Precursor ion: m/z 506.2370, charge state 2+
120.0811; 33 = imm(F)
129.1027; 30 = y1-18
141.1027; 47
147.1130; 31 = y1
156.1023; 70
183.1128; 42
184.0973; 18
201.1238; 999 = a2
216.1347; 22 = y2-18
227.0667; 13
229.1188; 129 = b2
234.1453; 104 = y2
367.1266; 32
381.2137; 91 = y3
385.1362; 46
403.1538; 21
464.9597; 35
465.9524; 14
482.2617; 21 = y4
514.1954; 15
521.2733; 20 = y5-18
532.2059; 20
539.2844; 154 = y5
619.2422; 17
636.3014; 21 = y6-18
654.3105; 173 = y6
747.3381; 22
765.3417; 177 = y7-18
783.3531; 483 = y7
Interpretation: DIEDGTFSK - very strong, 99%
Calculated monoisotopic mass: 1010.4557 Da
Share of listed intensity explained: 86%
Observed mass: 1010.459 Da

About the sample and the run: organism=Homo sapiens. The technique used to fragment the peptides was HCD.